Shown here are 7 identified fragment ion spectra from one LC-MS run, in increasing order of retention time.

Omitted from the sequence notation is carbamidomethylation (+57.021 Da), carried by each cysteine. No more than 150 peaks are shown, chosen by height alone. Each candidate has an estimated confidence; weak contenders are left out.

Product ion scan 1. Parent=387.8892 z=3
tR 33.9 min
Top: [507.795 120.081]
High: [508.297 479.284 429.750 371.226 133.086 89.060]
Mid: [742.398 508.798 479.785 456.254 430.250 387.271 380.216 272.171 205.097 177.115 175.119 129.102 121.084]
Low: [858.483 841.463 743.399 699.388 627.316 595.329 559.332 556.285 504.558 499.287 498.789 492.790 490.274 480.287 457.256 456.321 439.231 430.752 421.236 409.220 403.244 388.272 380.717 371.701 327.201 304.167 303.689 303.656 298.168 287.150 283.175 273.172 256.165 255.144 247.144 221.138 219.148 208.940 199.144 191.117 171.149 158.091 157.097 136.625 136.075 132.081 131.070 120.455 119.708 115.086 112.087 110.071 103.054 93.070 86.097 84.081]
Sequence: FGVVFRPSPR, probability 99%
Calculated monoisotopic mass: 1160.6455 Da
Bonds covered: 7 of 9
Peak identities: 120.081 imm(F), 507.795 y9^2, 508.297 y9^2 M+1, 479.284 y8^2, 429.750 y7^2, 456.254 y4, 129.102 internal GV-28, 380.216 y6^2, 479.785 y8^2 M+1, 175.119 y1, 742.398 y6-17, 430.250 y7^2 M+1, 205.097 b2, 272.171 y2, 508.798 y9^2 M+2, 121.084 imm(F) M+1, 595.329 y5-17, 841.463 y7-17, 743.399 y6-17 M+1, 171.149 internal VV-28, 157.097 internal GV, 255.144 y2-17, 256.165 internal GVV, 380.717 y6^2 M+1, 421.236 y7-17^2, 112.087 imm(R-17), 457.256 y4 M+1, 439.231 y4-17, 219.148 internal VF-28, 304.167 b3, 298.168 y5-17^2, 199.144 internal VV, 403.244 internal VFR, 247.144 internal VF, 498.789 y9-18^2, 430.752 y7^2 M+2, 480.287 y8^2 M+2, 371.701 y6-17^2, 158.091 y1-17, 273.172 y2 M+1

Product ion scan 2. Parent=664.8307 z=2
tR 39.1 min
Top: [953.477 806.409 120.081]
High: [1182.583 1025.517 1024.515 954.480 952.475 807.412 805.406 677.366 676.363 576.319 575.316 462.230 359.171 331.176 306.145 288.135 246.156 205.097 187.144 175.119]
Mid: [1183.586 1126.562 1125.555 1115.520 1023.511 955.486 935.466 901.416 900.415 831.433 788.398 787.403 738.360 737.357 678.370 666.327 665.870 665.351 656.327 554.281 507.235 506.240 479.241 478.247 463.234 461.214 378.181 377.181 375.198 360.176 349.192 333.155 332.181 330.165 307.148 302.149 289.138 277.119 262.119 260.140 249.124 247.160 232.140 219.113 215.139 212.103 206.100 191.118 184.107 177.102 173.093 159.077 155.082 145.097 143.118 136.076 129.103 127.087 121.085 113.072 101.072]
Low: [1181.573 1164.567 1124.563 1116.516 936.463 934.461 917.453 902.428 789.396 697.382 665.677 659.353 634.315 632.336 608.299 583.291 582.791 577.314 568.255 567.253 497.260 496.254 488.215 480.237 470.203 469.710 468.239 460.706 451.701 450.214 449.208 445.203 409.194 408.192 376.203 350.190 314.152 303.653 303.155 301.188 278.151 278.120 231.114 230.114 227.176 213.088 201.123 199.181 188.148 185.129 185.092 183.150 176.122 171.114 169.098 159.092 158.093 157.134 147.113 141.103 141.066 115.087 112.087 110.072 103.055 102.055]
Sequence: FGTAFETLSEAR, probability 99%
Calculated monoisotopic mass: 1327.6408 Da
Bonds covered: 11 of 11
Peak identities: 120.081 imm(F), 805.406 y7, 676.363 y6, 952.475 y8, 288.135 b3-18, 246.156 y2, 306.145 b3, 205.097 b2, 462.230 y4, 175.119 y1, 359.171 b4-18, 575.316 y5, 187.144 internal TL-28, 1023.511 y9, 212.103 internal GTA-18, 121.085 imm(F) M+1, 463.234 y4 M+1, 289.138 b3-18 M+1, 307.148 b3 M+1, 360.176 b4-18 M+1, 173.093 internal TA, 145.097 internal TA-28, 219.113 internal AF, 330.165 internal LSE, 177.102 a2, 206.100 b2 M+1, 159.077 internal GT, 277.119 internal FE, 191.118 internal AF-28, 247.160 y2 M+1, 375.198 y3, 787.403 y7-18, 377.181 b4, 155.082 internal TA-18, 215.139 internal TL, 506.240 b5-18, 249.124 internal FE-28, 158.093 y1-17, 141.066 internal GT-18, 278.151 a3, 934.461 y8-18, 188.148 internal TL-28 M+1, 445.203 y4-17, 1181.573 y11, 1124.563 y10, 278.120 internal FE M+1, 230.114 internal GTA, 112.087 imm(R-17), 102.055 imm(E), 201.123 internal LS, 176.122 y1 M+1, 376.203 y3 M+1

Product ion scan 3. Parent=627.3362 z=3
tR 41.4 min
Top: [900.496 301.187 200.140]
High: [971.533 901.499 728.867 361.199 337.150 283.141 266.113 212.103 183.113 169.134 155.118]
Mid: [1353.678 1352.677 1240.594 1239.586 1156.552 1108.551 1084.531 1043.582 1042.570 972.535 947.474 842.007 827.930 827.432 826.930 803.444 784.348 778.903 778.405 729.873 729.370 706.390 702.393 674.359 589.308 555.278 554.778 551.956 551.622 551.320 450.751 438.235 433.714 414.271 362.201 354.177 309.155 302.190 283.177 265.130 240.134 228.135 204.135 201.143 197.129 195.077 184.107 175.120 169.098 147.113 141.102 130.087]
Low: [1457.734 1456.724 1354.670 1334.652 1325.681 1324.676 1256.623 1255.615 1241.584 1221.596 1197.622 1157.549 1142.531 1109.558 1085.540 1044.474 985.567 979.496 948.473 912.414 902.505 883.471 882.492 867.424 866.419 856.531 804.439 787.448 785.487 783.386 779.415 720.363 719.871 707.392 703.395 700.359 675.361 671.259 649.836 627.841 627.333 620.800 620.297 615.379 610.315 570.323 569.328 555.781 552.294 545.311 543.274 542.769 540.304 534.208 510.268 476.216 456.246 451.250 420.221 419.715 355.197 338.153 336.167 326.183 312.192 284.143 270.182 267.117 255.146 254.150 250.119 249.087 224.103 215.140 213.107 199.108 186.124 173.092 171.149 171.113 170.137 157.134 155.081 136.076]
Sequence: NIPVGTTIHCIEMLPGK, probability 99%
Calculated monoisotopic mass: 1878.9696 Da
Bonds covered: 15 of 16
Peak identities: 200.140 a2, 301.187 y3, 728.867 y13^2, 826.930 y15^2, 228.135 b2, 204.135 y2, 827.432 y15^2 M+1, 729.370 y13^2 M+1, 147.113 y1, 302.190 y3 M+1, 1084.531 y9, 414.271 y4, 551.622 y15^3, 201.143 a2 M+1, 778.405 y14^2, 551.956 y15^3 M+1, 947.474 y8, 283.177 y3-18, 778.903 y14^2 M+1, 827.930 y15^2 M+2, 729.873 y13^2 M+2, 130.087 y1-17, 674.359 y6, 542.769 y9^2, 1085.540 y9 M+1, 627.333 precursor^3, 186.124 y2-18, 254.150 internal PVG, 545.311 y5, 355.197 internal PVGT, 883.471 y16^2, 552.294 y15^3 M+2, 948.473 y8 M+1, 456.246 internal PVGTT, 1456.724 y13, 534.208 internal CIEM, 675.361 y6 M+1, 569.328 internal PVGTTI, 719.871 y13-18^2, 720.363 y13-17^2, 543.274 y9^2 M+1, 700.359 y12^2, 1457.734 y13 M+1, 649.836 y11^2, 1197.622 y10
Looks chimeric with: NPAAPTLIDWR, charge 2, m/z 627.34; its peaks: 175.120 y1, 212.103 b2, 283.141 b3, 354.177 b4, 361.199 y2, 589.308 y4, 702.393 y5, 803.444 y6, 900.496 y7, 971.533 y8, 1042.570 y9

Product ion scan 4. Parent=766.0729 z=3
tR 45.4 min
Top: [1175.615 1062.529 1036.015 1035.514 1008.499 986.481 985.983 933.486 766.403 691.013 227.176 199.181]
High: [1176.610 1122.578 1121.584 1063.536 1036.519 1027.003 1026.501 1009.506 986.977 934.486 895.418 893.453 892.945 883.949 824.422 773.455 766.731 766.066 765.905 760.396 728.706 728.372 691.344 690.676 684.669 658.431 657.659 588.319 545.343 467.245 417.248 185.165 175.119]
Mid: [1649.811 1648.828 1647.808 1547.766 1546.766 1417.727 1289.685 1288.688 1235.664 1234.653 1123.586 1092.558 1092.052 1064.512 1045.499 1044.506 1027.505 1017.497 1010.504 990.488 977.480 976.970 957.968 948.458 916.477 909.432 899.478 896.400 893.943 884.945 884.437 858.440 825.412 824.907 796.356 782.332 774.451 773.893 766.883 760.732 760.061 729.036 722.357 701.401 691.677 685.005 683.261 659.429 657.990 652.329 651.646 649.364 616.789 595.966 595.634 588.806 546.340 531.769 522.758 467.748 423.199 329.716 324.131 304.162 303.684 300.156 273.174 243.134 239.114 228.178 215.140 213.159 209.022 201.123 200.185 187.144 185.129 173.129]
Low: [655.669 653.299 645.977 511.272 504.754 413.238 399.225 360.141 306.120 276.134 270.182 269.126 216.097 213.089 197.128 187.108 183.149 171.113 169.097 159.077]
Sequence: LLVGEHTEEILECDLKLER, probability 99%
Calculated monoisotopic mass: 2295.1780 Da
Bonds covered: 17 of 18
Peak identities: 199.181 a2, 227.176 b2, 766.403 precursor^3 M+1, 1008.499 b9, 1062.529 y8, 933.486 y7, 691.013 y17^3 M+1, 1036.015 y17^2 M+1, 1035.514 y17^2, 985.983 y16^2, 1175.615 y9, 986.481 y16^2 M+1, 766.066 precursor^3, 1121.584 b10, 690.676 y17^3, 892.945 y14^2, 175.119 y1, 1063.536 y8 M+1, 1036.519 y17^2 M+2, 658.431 y5, 766.731 precursor^3 M+2, 545.343 y4, 1009.506 b9 M+1, 773.455 y6, 417.248 y3, 934.486 y7 M+1, 893.453 y14^2 M+1, 657.659 y16^3, 467.245 y7^2, 1176.610 y9 M+1, 691.344 y17^3 M+2, 728.706 y18^3 M+1, 588.319 y9^2, 760.396 precursor-17^3, 824.422 y13^2, 1122.578 b10 M+1, 883.949 y14-18^2, 185.165 internal LV-28, 986.977 y16^2 M+2, 1026.501 y17-18^2, 1027.003 y17-18^2 M+1, 728.372 y18^3, 977.480 y16-17^2, 304.162 y2, 1288.688 y10, 531.769 y8^2, 657.990 y16^3 M+1, 773.893 y12^2, 1417.727 y11, 467.748 y7^2 M+1, 1044.506 y8-18, 884.437 y14-17^2, 729.036 y18^3 M+2, 1234.653 b11, 760.061 precursor-18^3, 1546.766 y12, 522.758 y8-18^2, 1547.766 y12 M+1, 659.429 y5 M+1, 215.140 internal EI-28, 213.159 internal LV, 649.364 b6, 200.185 a2 M+1, 228.178 b2 M+1, 990.488 b9-18, 1235.664 b11 M+1, 1289.685 y10 M+1, 1092.558 y18^2 M+1, 976.970 y16-18^2, 1027.505 y17-18^2 M+2, 1010.504 b9 M+2, 1092.052 y18^2, 243.134 internal EI, 329.716 y5^2, 884.945 y14-17^2 M+1, 324.131 internal GEH, 948.458 y15-18^2, 423.199 internal VGEH, 1647.808 y13, 1123.586 b10 M+2, 239.114 internal HT, 691.677 y17^3 M+3, 273.174 y4^2, 760.732 precursor-17^3 M+1, 360.141 internal TEE, 306.120 internal GEH-18, 504.754 b9^2, 270.182 internal LVG, 399.225 internal LVGE

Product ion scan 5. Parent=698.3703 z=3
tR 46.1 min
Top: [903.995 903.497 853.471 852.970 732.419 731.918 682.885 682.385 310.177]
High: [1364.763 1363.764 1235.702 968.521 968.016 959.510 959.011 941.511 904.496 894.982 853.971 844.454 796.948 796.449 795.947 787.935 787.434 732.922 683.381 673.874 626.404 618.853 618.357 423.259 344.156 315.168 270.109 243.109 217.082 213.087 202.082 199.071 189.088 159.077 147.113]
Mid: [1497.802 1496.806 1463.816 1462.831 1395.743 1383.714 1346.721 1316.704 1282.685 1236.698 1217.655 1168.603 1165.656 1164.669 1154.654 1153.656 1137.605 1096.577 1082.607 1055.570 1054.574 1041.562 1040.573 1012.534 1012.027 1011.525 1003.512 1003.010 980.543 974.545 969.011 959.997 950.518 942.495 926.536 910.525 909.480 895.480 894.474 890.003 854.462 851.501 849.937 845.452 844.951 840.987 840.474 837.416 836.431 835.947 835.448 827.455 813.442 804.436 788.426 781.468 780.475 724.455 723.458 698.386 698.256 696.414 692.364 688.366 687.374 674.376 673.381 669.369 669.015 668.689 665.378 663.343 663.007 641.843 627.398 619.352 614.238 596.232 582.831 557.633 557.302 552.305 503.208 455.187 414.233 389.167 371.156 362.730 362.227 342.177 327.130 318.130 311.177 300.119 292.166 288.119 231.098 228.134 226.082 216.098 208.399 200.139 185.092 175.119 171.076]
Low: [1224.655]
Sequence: ASETNQVQATIRELELYK, probability 99%
Calculated monoisotopic mass: 2092.0800 Da
Bonds covered: 13 of 17
Peak identities: 731.918 y12^2, 682.385 y11^2, 732.419 y12^2 M+1, 903.497 y15^2, 903.995 y15^2 M+1, 852.970 y14^2, 682.885 y11^2 M+1, 853.471 y14^2 M+1, 310.177 y2, 795.947 y13^2, 796.449 y13^2 M+1, 147.113 y1, 159.077 b2, 270.109 b3-18, 904.496 y15^2 M+2, 618.357 y10^2, 787.434 y13-17^2, 423.259 y3, 732.922 y12^2 M+2, 968.521 y16^2 M+1, 1363.764 y11, 968.016 y16^2, 787.935 y13-17^2 M+1, 853.971 y14^2 M+2, 199.071 internal SE-18, 344.156 internal TNQ, 217.082 internal SE, 1235.702 y10, 894.982 y15-17^2, 959.510 y16-18^2 M+1, 243.109 internal NQ, 683.381 y11^2 M+2, 844.454 y14-17^2, 189.088 internal SE-28, 796.948 y13^2 M+2, 1364.763 y11 M+1, 673.874 y11-17^2, 959.011 y16-18^2, 213.087 internal ET-18, 674.376 y11-17^2 M+1, 1164.669 y9, 1236.698 y10 M+1, 895.480 y15-17^2 M+1, 552.305 y4, 844.951 y14-17^2 M+1, 1462.831 y12, 228.134 internal QV, 389.167 b4, 673.381 y11-18^2, 288.119 b3, 582.831 y9^2, 216.098 internal TN, 1012.027 y17^2 M+1, 318.130 internal SET, 200.139 internal QV-28, 292.166 y2-18, 371.156 b4-18, 311.177 y2 M+1, 845.452 y14-17^2 M+2, 300.119 internal SET-18, 1346.721 y11-17, 614.238 b6-17, 1012.534 y17^2 M+2, 231.098 internal ET, 342.177 internal NQV, 1011.525 y17^2, 503.208 b5, 414.233 internal QATI, 692.364 precursor-18^3, 1003.512 y17-17^2 M+1, 1003.010 y17-17^2

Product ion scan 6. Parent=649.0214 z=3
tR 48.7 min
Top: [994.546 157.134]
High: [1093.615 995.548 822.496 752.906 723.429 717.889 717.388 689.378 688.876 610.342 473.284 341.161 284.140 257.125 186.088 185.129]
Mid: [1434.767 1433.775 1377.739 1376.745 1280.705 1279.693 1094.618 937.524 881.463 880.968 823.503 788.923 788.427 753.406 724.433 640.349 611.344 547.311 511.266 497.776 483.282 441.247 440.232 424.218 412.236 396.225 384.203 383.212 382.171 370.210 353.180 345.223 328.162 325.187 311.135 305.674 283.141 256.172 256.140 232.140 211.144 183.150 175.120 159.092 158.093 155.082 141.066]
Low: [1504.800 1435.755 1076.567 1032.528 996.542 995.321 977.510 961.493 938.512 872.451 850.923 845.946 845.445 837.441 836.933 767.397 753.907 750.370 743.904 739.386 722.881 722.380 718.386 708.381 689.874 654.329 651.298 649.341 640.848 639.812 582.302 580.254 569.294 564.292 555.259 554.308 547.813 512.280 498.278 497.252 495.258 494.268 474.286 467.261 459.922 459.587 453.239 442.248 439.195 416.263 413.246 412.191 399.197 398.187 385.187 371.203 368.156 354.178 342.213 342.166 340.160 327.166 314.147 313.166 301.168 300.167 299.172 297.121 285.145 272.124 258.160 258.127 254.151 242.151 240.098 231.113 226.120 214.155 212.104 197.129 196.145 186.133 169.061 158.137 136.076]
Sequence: AIANAAGPWVGDVLHGALGR, probability 99%
Calculated monoisotopic mass: 1944.0330 Da
Bonds covered: 18 of 19
Peak identities: 994.546 y10, 157.134 a2, 1093.615 y11, 185.129 b2, 995.548 y10 M+1, 717.388 y14^2, 688.876 y13^2, 473.284 y5, 610.342 y6, 257.125 internal ANA, 186.088 internal AN, 723.429 y7, 717.889 y14^2 M+1, 689.378 y13^2 M+1, 284.140 internal PW, 822.496 y8, 341.161 internal GPW, 752.906 y15^2, 1094.618 y11 M+1, 753.406 y15^2 M+1, 937.524 y9, 547.311 y11^2, 1279.693 y12, 497.776 y10^2, 441.247 b5, 328.162 internal ANAA, 1376.745 y13, 159.092 imm(W), 1433.775 y14, 424.218 b5-17, 640.349 y12^2, 155.082 internal GP, 232.140 y2, 370.210 b4, 1280.705 y12 M+1, 158.093 y1-17, 788.427 y16^2, 611.344 y6 M+1, 823.503 y8 M+1, 880.968 y18^2, 175.120 y1, 440.232 internal GPWV, 305.674 y6^2, 788.923 y16^2 M+1, 881.463 y18^2 M+1, 1434.767 y14 M+1, 724.433 y7 M+1, 1377.739 y13 M+1, 353.180 b4-17, 345.223 y3, 547.813 y11^2 M+1, 226.120 internal AGP, 498.278 y10^2 M+1, 718.386 y14^2 M+2, 495.258 b6-17, 474.286 y5 M+1, 845.445 y17^2, 158.137 a2 M+1, 555.259 internal PWVGD, 640.848 y12^2 M+1, 416.263 y4, 708.381 y14-18^2, 299.172 internal IAN, 689.874 y13^2 M+2, 314.147 internal NAAG, 272.124 internal VGD, 743.904 y15-18^2, 1504.800 y15, 186.133 b2 M+1, 872.451 y18-17^2, 258.127 internal ANA M+1, 845.946 y17^2 M+1, 512.280 b6, 494.268 b6-18, 442.248 b5 M+1, 342.213 a4, 242.151 internal GAL, 654.329 internal PWVGDV, 342.166 internal GPW M+1, 977.510 y10-17, 285.145 internal PW M+1, 753.907 y15^2 M+2, 836.933 y17-17^2, 837.441 y17-17^2 M+1

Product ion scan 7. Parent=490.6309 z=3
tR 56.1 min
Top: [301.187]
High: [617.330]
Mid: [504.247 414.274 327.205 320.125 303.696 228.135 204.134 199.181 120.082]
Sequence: LLDFGAIVNLLPGK, probability 90%
Calculated monoisotopic mass: 1468.8654 Da
Bonds covered: 4 of 13
Peak identities: 301.187 y3, 617.330 b6, 199.181 a2, 204.134 y2, 228.135 internal NL, 320.125 internal DFG, 414.274 y4, 327.205 internal IVN, 120.082 imm(F)

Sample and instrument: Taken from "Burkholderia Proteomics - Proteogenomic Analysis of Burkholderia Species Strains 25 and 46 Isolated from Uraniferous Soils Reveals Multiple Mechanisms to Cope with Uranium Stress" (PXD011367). Sample from Burkholderia sp. H5.7(2011). The sample: strain: SRS-46; genome: SAMN08567954; material: cells; treatment: untreated (no uranium); dose: 0 µM uranium; time: 1 day; medium: 4 M medium with 0.04% yeast extract. The proteins had been digested by trypsin. Spectra were acquired on Q Exactive.